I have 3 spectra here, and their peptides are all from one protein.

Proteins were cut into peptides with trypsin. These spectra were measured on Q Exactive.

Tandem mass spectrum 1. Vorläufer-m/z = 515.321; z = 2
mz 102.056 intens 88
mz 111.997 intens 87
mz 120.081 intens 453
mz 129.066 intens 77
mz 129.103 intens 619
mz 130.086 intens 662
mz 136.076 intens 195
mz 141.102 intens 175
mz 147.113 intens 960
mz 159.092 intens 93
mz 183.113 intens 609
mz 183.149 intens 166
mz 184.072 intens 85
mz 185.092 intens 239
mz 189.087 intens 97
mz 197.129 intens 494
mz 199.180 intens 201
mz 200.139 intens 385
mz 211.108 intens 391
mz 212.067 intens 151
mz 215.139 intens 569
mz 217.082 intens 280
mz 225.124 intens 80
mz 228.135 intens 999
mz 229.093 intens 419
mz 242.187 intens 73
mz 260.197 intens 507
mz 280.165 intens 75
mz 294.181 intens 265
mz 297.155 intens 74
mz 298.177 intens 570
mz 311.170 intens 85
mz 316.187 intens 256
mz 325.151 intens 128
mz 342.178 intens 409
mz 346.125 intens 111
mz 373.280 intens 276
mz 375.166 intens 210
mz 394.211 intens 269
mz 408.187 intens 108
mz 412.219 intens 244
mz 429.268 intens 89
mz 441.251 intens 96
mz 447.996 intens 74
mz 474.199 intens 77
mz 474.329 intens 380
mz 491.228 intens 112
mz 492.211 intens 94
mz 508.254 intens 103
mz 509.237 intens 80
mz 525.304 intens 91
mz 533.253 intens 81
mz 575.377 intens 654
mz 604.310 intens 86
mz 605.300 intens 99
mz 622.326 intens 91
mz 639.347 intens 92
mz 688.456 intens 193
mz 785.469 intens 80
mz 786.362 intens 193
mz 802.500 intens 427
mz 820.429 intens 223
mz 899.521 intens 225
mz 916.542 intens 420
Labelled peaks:
147.113	y1 +K
260.197	y2 +L
373.280	y3 +L
474.329	y4 +T
575.377	y5 +T
688.456	y6 +L
802.500	y7 +N
916.542	y8 +N
228.135	b2 +IN
342.178	b3 +N
129.103	y1-H2O
130.086	y1-NH3
242.187	y2-H2O
785.469	y7-NH3
899.521	y8-NH3
211.108	b2-NH3
325.151	b3-NH3
639.347	b6-H2O
200.139	a2
197.129	int LT-H2O
215.139	int LT
229.093	int NN
298.177	int LTT-H2O
316.187	int LTT
429.268	int LTTL
Best match: INNLTTLLK, 0.99

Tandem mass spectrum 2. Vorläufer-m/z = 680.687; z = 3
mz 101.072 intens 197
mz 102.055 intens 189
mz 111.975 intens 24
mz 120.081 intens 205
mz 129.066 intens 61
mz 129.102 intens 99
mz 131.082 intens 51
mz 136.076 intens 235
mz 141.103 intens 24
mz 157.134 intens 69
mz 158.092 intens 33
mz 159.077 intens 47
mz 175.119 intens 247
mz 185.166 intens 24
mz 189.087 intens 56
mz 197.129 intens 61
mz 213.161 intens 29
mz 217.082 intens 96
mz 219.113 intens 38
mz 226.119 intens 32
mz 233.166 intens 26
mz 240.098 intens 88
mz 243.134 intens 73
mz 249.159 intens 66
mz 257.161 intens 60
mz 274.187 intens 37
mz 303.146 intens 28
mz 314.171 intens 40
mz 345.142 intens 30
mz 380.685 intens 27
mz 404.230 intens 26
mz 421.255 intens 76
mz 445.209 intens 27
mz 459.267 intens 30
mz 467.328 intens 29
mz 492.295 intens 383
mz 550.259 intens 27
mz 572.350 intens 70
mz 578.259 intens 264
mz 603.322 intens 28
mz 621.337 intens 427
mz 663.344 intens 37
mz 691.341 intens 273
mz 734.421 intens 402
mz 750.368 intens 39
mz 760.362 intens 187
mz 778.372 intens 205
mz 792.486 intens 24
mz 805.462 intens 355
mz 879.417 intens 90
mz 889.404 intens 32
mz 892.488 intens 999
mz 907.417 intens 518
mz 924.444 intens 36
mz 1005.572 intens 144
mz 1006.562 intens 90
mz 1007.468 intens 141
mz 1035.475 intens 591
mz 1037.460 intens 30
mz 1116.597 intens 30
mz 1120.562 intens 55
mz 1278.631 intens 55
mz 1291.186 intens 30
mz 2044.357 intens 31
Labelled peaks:
175.119	y1 +R
274.187	y2 +V
421.255	y3 +F
492.295	y4 +A
621.337	y5 +E
734.421	y6 +L
805.462	y7 +A
892.488	y8 +S
1005.572	y9 +I
578.259	b4
691.341	b5 +I
778.372	b6 +S
907.417	b7 +E
1035.475	b8 +Q
158.092	y1-NH3
257.161	y2-NH3
404.230	y3-NH3
603.322	y5-H2O
1116.597	y10-NH3
303.146	b2-NH3
760.362	b6-H2O
380.685	b6-H2O 2+
889.404	b7-H2O
445.209	b7-H2O 2+
550.259	a4
663.344	a5
879.417	a7
131.082	int SA-CO
159.077	int SA
189.087	int SE-CO
217.082	int SE
219.113	int AF
243.134	int EI
314.171	int ALE
345.142	int SEQ
101.072	Imm-Q
102.055	Imm-E
120.081	Imm-F
136.076	Imm-Y
Best match: YREEISEQISALEAFVR, 0.99

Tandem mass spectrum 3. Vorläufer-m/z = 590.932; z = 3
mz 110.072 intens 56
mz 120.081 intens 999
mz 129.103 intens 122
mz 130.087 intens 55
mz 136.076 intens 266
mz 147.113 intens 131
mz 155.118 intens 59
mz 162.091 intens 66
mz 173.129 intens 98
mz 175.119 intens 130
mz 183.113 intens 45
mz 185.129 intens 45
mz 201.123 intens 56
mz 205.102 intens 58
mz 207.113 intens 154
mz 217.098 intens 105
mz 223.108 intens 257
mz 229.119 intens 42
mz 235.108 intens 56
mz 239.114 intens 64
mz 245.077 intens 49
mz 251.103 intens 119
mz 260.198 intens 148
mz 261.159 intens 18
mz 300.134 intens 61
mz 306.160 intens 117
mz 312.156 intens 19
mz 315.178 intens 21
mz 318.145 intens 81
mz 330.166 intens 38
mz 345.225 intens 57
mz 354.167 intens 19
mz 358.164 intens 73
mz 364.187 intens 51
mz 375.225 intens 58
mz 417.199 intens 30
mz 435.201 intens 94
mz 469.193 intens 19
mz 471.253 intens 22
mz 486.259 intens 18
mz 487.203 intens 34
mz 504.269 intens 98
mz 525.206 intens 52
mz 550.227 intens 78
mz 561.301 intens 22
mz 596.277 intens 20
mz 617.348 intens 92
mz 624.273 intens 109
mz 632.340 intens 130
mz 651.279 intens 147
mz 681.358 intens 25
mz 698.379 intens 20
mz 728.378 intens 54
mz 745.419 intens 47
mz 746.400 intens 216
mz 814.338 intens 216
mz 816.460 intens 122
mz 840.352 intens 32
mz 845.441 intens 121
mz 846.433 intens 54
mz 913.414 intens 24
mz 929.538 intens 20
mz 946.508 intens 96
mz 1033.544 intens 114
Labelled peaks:
175.119	y1 +R
306.160	y2 +M
435.201	y3 +E
550.227	y4 +D
651.279	y5 +T
814.338	y6 +Y
913.414	y7 +V
239.114	b2 +TH
525.206	b5 +NDG
624.273	b6 +V
417.199	y3-H2O
840.352	b8-H2O
596.277	a6
245.077	int DE
364.187	int VYT
110.072	Imm-H
120.081	Imm-F
136.076	Imm-Y
Best match: THNDGVFSVYTDEMR, 0.99
Probably mixed in: FSTVEIEDLK/2 at m/z 590.81, with y1 147.113, b2 235.108, y2 260.198, y3 375.225, y4 504.269, y5 617.348, y8 946.508, y9 1033.544

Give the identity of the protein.
Formate acetyltransferase (TPE_1458, S5ZZY6, Treponema pedis).

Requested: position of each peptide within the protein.
THNDGVFSVYTDEMR (150-164), YREEISEQISALEAFVR (222-238), INNLTTLLK (684-692).

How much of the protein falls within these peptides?
The peptides cover 41 of the 757 residues, i.e. 5%.